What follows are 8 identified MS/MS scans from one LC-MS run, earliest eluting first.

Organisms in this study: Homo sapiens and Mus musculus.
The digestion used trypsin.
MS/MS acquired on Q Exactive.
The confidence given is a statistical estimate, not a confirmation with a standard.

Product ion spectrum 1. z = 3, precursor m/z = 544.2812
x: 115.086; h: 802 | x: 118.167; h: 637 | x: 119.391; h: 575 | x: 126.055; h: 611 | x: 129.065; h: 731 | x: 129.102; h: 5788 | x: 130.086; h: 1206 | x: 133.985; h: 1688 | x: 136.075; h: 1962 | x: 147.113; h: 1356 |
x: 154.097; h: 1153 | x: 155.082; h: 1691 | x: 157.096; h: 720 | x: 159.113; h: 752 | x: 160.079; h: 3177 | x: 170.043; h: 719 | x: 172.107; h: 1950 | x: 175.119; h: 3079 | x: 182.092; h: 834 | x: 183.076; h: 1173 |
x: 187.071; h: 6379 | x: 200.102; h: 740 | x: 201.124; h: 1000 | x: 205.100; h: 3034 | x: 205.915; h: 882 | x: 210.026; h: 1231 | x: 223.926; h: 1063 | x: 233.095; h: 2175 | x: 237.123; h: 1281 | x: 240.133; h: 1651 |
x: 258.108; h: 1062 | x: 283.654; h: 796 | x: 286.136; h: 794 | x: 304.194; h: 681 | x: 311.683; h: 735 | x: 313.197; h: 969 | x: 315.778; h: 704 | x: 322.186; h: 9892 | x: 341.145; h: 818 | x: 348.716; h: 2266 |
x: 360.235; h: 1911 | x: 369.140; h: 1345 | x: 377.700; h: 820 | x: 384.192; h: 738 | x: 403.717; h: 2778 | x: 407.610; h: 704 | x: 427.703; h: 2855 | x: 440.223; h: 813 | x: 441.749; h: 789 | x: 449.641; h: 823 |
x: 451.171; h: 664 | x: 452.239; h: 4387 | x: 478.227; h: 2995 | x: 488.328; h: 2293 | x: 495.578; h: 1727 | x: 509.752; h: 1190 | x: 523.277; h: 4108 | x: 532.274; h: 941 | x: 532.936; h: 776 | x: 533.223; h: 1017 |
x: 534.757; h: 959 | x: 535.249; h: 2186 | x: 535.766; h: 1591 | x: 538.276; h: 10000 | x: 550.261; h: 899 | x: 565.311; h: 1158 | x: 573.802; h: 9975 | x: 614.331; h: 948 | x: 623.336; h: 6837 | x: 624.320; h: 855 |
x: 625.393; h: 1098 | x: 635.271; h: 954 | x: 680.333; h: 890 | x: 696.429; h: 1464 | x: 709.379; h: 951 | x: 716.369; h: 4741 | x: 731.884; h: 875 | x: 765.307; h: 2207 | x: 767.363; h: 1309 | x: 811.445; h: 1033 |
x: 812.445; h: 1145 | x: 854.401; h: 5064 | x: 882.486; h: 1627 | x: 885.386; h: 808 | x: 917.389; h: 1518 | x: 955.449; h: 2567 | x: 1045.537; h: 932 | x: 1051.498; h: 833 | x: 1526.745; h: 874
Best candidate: QAGEVTYADAHKGRK
Estimated probability: 99%
Bonds covered: 11 of 14 | Order taken from the database: Q1-A2, G3-E4, G13-R14
What each peak is: y1-18 at 129.102, y1-17 at 130.086, imm Y at 136.075, y1 at 147.113, a2 at 172.107, b2-18 at 182.092, b2-17 at 183.076, b2 at 200.102, AGE internal at 258.108, GEV internal at 286.136, y5^2 at 313.197, y6^2 at 348.716, y3 at 360.235, b4-17 at 369.140, y8^2 at 441.749, y4 at 488.328, y9^2 at 523.277, precursor-18^3 at 538.276, y10^2 at 573.802, y11-18^2 at 614.331, y11^2 at 623.336, y5 at 625.393, y6 at 696.429, y13^2 at 716.369, y7 at 811.445, y8 at 882.486, b9-18 at 917.389

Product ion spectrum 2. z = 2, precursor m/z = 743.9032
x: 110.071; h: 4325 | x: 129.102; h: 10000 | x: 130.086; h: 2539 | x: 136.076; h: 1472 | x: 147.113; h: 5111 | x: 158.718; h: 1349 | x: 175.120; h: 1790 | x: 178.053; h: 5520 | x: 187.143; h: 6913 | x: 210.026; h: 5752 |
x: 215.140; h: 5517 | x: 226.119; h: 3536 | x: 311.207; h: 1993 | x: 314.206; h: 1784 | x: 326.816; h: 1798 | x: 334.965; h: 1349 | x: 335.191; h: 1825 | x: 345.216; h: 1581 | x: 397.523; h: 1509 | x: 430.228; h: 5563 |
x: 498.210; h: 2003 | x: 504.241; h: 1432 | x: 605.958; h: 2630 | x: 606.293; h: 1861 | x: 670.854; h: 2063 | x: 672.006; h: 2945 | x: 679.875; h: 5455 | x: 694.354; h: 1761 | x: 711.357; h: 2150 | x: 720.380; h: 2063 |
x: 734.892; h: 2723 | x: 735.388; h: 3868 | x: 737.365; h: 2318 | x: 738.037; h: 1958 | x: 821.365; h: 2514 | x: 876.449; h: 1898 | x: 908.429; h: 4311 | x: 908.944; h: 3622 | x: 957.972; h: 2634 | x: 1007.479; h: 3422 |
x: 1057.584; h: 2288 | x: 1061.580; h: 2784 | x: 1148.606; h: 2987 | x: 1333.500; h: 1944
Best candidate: AGPLSGKKFGNPGEK
Estimated probability: 99%
Bonds covered: 7 of 14 | Organism: Homo sapiens | Order taken from the database: A1-G2, G6-K7, K8-N11, P12-E14
What each peak is: y1-18 at 129.102, y1-17 at 130.086, y1 at 147.113, b3 at 226.119, y4 at 430.228, b14^2 at 670.854, y13^2 at 679.875, precursor-18^2 at 734.892, precursor-17^2 at 735.388, y8 at 876.449, b11 at 1057.584, y10 at 1061.580, y11 at 1148.606

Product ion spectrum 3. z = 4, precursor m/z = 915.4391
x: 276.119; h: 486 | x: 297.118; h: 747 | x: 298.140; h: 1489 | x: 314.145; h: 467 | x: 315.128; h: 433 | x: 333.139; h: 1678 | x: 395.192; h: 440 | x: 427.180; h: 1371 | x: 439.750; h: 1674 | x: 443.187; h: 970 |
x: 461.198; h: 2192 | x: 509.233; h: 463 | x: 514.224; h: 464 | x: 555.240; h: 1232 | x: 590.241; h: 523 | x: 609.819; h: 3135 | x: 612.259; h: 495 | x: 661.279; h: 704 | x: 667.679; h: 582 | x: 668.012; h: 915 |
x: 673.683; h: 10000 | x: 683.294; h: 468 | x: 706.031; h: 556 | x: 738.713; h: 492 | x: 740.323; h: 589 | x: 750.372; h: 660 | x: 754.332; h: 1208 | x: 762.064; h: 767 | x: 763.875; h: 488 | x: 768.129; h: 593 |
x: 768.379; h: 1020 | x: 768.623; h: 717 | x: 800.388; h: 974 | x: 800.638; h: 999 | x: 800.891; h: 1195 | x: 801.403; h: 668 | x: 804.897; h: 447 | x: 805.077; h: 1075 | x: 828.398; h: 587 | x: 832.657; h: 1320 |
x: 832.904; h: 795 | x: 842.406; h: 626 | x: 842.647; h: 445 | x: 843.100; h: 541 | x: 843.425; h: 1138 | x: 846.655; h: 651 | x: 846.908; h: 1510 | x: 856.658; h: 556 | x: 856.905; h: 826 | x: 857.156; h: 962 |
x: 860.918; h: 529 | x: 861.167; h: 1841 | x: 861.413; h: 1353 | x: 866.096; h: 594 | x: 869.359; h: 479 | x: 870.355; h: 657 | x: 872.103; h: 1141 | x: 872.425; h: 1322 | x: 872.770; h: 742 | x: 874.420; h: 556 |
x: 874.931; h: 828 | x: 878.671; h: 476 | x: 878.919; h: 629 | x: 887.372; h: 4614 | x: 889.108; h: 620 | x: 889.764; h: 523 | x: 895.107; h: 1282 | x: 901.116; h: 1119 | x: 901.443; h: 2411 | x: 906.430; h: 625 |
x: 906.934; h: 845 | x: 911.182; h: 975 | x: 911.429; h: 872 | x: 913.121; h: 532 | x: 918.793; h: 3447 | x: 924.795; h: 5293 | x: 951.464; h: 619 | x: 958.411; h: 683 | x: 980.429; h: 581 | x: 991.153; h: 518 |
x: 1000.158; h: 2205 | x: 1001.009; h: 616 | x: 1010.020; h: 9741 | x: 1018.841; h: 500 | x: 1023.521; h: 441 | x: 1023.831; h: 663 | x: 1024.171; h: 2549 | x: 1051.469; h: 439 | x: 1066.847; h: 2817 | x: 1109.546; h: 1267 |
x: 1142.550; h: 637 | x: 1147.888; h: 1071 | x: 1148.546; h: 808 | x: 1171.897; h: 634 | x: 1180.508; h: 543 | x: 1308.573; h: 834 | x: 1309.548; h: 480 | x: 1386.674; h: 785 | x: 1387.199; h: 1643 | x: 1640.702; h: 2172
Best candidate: RRPENPKPQDGKETKAADPPAENSSAPEAEQGGAE
Estimated probability: 90%
Bonds covered: 15 of 34 | Order taken from the database: R1-K7, P8-D10, G11-D18, P20-A21, P27-E28, G33-E35
What each peak is: y3 at 276.119, PAE internal at 298.140, QGGA internal at 314.145, y4-18 at 315.128, y4 at 333.139, PPAE internal at 395.192, PEAE internal at 427.180, b7^2 at 439.750, y5-18 at 443.187, y5 at 461.198, PPAEN internal at 509.233, PEAEQ internal at 555.240, y6 at 590.241, b10^2 at 609.819, PEAEQG internal at 612.259, y7 at 661.279, b18^3 at 673.683, b19^3 at 706.031, b21^3 at 762.064, b22^3 at 805.077, b23^3 at 843.100, y9-18 at 869.359, y9-17 at 870.355, b24^3 at 872.103, y9 at 887.372, b25^3 at 901.116, b25^3 13C at 901.443, precursor-17^4 at 911.182, precursor-17^4 13C at 911.429, b26^3 at 924.795, y10 at 958.411, b28^3 at 1000.158, b18-18^2 at 1001.009, b18^2 at 1010.020, b29^3 at 1023.831, b30^3 at 1066.847, b31^3 at 1109.546, b26^2 at 1386.674, y17 at 1640.702

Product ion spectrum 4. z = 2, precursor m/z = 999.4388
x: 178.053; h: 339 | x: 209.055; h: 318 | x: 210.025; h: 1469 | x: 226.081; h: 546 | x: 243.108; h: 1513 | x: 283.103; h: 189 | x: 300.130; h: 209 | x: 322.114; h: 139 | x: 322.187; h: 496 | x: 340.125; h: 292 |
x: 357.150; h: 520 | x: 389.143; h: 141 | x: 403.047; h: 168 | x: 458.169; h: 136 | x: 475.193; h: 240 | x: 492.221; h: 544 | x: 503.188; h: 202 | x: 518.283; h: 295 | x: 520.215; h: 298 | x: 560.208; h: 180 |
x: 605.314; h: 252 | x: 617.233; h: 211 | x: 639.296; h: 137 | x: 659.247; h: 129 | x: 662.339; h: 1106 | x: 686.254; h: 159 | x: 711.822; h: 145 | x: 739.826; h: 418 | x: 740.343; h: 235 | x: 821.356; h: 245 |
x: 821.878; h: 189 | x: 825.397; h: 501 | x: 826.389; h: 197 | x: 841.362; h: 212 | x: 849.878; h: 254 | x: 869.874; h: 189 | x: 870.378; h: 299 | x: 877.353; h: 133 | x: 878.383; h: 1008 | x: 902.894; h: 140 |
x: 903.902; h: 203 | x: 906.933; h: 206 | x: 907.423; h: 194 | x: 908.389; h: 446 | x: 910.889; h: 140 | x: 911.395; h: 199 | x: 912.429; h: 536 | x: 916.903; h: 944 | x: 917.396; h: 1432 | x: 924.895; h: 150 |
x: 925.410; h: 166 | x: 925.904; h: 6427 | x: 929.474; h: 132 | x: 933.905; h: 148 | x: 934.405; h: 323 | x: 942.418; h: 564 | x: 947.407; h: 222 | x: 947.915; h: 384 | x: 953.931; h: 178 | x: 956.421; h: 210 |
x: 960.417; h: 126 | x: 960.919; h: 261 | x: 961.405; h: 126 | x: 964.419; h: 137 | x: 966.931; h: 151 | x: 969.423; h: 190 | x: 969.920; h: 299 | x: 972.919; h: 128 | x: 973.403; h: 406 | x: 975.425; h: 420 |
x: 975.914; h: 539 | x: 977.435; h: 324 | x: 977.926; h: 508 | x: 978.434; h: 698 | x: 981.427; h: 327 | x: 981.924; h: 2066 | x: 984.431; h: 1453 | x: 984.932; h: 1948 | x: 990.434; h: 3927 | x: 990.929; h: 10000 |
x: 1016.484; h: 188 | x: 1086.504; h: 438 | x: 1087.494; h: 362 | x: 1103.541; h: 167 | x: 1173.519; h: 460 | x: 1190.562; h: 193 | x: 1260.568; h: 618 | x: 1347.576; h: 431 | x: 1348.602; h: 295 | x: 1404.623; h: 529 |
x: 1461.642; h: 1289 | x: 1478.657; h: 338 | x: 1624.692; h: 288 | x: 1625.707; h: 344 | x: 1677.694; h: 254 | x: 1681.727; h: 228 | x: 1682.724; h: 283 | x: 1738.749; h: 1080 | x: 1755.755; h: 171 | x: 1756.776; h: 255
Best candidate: NQGGYGGSSSSSSYGSGRRF
Estimated probability: 99%
Bonds covered: 12 of 19 | Order taken from the database: G6-S8, S13-R18
What each peak is: b2-17 at 226.081, b2 at 243.108, b3-17 at 283.103, b3 at 300.130, y2 at 322.187, b4-17 at 340.125, b4 at 357.150, a5 at 492.221, b5-17 at 503.188, y4-17 at 518.283, b5 at 520.215, b6-17 at 560.208, y5-17 at 605.314, b7-17 at 617.233, y12^2 at 639.296, y6-17 at 662.339, y15^2 at 739.826, y16^2 at 821.356, y7-17 at 825.397, y17-17^2 at 841.362, y17^2 at 849.878, y18-17^2 at 869.874, y18-17^2 13C at 870.378, b10-18 at 877.353, y18^2 at 878.383, b19-17^2 at 908.389, y8-17 at 912.429, b19^2 at 916.903, y8 at 929.474, y19-17^2 at 933.905, y19-17^2 13C at 934.405, y19^2 at 942.418, precursor-18^2 at 990.434, precursor-17^2 at 990.929, y9 at 1016.484, y10-17 at 1086.504, y10 at 1103.541, y11-17 at 1173.519, y11 at 1190.562, y12-17 at 1260.568, y13-17 at 1347.576, y14-17 at 1404.623, y15-17 at 1461.642, y15 at 1478.657, y16-17 at 1624.692, y16-17 13C at 1625.707, y17-17 at 1681.727, y17-17 13C at 1682.724, y18-17 at 1738.749, y18 at 1755.755

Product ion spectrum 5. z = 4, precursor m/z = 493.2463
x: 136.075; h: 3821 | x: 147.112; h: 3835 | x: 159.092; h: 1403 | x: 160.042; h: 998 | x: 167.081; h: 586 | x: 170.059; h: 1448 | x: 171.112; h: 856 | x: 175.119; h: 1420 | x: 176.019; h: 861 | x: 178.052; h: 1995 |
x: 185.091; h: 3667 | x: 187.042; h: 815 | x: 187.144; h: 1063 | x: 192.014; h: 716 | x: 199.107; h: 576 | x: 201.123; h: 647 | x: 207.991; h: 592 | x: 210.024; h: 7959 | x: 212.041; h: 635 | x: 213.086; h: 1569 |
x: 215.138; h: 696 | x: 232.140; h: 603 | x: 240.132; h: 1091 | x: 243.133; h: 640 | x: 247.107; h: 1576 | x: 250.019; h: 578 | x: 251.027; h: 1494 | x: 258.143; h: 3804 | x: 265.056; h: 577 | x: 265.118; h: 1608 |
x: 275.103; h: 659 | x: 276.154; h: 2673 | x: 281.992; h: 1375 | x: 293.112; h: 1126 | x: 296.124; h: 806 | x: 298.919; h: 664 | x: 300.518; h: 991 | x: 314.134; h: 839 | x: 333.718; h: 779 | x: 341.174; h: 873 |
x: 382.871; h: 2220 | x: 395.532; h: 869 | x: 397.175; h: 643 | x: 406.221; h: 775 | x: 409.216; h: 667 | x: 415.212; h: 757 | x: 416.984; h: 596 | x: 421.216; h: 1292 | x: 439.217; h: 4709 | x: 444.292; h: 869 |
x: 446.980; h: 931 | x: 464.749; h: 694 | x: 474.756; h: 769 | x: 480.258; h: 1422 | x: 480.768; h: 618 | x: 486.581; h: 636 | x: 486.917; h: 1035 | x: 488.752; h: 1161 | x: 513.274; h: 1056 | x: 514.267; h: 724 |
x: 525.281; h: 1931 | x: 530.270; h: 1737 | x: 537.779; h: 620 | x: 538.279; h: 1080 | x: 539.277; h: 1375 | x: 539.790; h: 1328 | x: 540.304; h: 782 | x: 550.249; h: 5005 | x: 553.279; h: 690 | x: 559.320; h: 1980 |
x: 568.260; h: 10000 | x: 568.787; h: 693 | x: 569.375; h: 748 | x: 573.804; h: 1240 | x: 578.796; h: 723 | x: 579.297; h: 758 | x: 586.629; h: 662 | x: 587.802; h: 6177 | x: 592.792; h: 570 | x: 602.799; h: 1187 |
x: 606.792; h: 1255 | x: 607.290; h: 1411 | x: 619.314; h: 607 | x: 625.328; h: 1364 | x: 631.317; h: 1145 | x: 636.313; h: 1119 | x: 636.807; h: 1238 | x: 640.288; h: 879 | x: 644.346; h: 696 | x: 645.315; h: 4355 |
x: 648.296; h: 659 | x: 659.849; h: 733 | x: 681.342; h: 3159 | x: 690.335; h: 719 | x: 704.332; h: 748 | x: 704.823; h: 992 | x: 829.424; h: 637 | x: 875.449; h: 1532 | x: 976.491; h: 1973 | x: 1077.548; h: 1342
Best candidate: DPTTGKHKGYGFIEYEK
Estimated probability: 90%
Bonds covered: 7 of 16 | Order taken from the database: D1-P2, T4-F12
What each peak is: imm Y at 136.075, y1 at 147.112, a2 at 185.091, b2 at 213.086, y2-18 at 258.143, y2 at 276.154, b3-18 at 296.124, b3 at 314.134, y5^2 at 341.174, y3 at 439.217, y4-18 at 550.249, y4 at 568.260, y15^3 at 586.629, b12-18^2 at 636.313, b12-17^2 at 636.807, b12^2 at 645.315, y5 at 681.342

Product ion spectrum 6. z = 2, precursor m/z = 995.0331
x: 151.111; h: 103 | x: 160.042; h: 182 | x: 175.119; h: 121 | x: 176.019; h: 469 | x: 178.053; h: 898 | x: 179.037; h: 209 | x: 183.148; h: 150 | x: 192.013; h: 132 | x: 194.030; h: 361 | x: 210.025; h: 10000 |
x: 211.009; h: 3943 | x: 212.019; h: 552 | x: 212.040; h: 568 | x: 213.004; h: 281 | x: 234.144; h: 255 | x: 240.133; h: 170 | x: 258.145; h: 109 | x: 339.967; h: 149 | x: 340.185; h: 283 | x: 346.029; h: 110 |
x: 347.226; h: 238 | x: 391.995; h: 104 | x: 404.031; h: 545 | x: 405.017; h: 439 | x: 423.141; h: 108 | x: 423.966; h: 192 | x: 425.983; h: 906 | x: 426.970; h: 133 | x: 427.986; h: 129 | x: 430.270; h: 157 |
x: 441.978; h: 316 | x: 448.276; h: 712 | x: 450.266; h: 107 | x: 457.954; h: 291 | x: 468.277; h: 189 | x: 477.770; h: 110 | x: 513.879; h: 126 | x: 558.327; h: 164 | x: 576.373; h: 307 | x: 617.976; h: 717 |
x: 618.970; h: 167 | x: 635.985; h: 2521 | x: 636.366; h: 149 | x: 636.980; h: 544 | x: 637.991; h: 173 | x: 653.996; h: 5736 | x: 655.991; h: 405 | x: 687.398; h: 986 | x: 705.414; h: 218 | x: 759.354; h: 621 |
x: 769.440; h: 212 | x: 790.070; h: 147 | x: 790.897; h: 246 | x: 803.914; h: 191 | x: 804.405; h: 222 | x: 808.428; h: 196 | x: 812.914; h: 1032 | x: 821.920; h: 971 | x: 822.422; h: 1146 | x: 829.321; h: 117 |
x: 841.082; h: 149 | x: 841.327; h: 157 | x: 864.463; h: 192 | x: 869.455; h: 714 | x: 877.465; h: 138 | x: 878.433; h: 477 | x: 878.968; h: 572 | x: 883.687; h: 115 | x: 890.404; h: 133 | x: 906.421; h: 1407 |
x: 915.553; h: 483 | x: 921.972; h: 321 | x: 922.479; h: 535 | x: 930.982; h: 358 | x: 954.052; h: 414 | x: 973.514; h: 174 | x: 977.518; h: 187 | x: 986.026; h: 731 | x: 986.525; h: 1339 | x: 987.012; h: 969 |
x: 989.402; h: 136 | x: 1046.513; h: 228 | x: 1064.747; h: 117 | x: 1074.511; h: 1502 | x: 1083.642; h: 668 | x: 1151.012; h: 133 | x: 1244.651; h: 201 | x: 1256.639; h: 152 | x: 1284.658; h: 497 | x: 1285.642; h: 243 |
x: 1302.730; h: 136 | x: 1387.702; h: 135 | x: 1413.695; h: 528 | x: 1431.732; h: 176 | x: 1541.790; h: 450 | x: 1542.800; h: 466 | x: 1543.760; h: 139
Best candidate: C(cam)RVNSAAFPAPIEKTISK
Estimated probability: 99%
Bonds covered: 9 of 17 | Order taken from the database: C1-A7, P9-A10, P11-I12
What each peak is: y2 at 234.144, PIE internal at 340.185, y3 at 347.226, y4-18 at 430.270, y4 at 448.276, y5 at 576.373, PAPIEK internal at 636.366, y6-18 at 687.398, y6 at 705.414, b7 at 759.354, b15-18^2 at 812.914, b15^2 at 821.920, b15^2 13C at 822.422, b16-18^2 at 869.455, a8 at 878.433, b8 at 906.421, y8 at 915.553, b17^2 at 921.972, b17^2 13C at 922.479, precursor-18^2 at 986.026, precursor-17^2 at 986.525, a10 at 1046.513, b10 at 1074.511, y10 at 1083.642, b12 at 1284.658, b13 at 1413.695, b14 at 1541.790, b14 13C at 1542.800

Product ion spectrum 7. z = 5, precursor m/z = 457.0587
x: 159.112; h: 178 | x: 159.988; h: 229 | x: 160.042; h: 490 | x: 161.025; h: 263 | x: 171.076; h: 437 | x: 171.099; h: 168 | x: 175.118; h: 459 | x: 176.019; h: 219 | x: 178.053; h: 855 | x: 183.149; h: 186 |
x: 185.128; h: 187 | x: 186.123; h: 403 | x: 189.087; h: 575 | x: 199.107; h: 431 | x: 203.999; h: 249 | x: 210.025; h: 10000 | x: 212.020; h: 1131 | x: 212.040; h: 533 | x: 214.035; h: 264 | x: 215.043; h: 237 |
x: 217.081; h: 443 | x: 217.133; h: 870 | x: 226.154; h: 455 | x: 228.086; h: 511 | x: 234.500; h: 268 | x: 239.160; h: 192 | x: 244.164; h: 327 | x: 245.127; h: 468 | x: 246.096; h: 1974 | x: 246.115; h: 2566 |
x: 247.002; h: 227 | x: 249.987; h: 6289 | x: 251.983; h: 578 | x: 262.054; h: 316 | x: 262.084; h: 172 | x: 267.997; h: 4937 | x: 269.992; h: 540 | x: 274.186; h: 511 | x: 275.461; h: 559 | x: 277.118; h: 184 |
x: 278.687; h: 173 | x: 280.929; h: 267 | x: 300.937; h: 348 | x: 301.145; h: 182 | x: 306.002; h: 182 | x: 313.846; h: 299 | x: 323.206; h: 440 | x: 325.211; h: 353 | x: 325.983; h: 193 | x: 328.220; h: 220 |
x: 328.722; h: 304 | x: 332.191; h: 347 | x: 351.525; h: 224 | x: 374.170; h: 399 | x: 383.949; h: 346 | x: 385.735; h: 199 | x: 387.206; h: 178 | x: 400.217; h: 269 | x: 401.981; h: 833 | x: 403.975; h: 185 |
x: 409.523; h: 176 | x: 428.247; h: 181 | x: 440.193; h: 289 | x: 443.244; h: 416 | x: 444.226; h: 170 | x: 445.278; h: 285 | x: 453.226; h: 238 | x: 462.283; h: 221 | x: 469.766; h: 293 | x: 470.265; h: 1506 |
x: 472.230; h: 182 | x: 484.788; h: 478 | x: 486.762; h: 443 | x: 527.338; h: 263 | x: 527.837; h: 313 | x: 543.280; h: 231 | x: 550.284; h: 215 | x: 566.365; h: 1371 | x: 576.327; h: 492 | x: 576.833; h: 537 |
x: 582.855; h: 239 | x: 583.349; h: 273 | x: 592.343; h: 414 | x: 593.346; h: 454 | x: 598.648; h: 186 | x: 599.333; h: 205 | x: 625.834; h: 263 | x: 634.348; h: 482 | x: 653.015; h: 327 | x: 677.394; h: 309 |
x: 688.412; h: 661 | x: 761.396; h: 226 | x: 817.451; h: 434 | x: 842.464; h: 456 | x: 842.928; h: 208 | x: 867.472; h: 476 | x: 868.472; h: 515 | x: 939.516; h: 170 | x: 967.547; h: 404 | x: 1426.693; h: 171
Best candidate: KVEDAKIAILTC(cam)PFEPPKPK
Estimated probability: 90%
Bonds covered: 9 of 19 | Organism: Homo sapiens | Order taken from the database: K1-D4, K6-A8, L10-T11, F14-E15, P16-K18, P19-K20
What each peak is: y2-18 at 226.154, y2 at 244.164, y8^3 at 313.846, b8^2 at 428.247, y8^2 at 470.265, b4 at 472.230, b9^2 at 484.788, b5 at 543.280, y9^2 at 550.284, y5 at 566.365, b11-18^2 at 582.855, b11-17^2 at 583.349, y6-18 at 677.394, y7 at 842.464, y8 at 939.516

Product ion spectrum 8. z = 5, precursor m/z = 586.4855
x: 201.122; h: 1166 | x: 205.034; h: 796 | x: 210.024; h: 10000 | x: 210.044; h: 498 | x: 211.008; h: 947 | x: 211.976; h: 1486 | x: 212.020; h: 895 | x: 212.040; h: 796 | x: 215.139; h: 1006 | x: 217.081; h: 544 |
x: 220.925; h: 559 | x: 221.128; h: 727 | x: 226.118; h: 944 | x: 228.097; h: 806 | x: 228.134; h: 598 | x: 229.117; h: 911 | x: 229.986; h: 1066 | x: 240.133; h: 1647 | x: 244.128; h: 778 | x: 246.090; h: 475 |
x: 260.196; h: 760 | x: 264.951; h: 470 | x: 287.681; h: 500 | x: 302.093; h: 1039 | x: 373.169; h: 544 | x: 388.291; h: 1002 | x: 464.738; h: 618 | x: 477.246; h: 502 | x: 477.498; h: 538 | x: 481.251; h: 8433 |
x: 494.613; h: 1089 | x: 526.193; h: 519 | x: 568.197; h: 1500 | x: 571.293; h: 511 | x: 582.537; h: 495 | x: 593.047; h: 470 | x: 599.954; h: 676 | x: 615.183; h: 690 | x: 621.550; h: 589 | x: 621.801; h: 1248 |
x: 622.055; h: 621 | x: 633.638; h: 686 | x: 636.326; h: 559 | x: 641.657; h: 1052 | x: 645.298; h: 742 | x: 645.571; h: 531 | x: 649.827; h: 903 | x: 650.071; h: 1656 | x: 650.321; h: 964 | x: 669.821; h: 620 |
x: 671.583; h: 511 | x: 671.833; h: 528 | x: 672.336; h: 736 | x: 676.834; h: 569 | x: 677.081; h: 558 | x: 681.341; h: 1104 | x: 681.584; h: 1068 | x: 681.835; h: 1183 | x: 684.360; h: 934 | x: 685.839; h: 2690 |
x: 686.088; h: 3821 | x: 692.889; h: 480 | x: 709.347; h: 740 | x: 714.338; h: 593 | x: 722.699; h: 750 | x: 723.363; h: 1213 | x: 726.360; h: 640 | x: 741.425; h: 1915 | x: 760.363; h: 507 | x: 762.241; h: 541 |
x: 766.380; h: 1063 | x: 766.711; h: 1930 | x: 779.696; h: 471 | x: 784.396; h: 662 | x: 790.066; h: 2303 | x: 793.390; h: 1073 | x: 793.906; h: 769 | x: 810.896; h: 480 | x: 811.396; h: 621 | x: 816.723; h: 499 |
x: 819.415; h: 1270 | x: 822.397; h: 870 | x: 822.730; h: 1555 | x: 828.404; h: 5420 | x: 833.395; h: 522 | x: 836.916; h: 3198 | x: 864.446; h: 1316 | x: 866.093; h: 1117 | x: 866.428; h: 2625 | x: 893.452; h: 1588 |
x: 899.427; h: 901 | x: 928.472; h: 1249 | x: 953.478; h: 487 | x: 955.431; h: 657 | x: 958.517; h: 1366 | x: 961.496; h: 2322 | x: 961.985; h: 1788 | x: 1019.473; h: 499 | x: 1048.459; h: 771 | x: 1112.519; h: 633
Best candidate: GMGSLDAMDKHLSSQNRYFSEADKIK
Estimated probability: 99%
Bonds covered: 14 of 25 | Order taken from the database: G1-G3, S14-E21, A22-D23, I25-K26
What each peak is: b3 at 246.090, y2 at 260.196, y5^2 at 287.681, GSLD internal at 373.169, y3 at 388.291, y16^3 at 641.657, y17^3 at 684.360, y18^3 at 722.699, y19^3 at 766.380, y19^3 13C at 766.711, y13-18^2 at 784.396, y20^3 at 790.066, y13^2 at 793.390, y21^3 at 828.404, y14^2 at 836.916, y22^3 at 866.093, y22^3 13C at 866.428, y15^2 at 893.452, y16-17^2 at 953.478, y16^2 at 961.985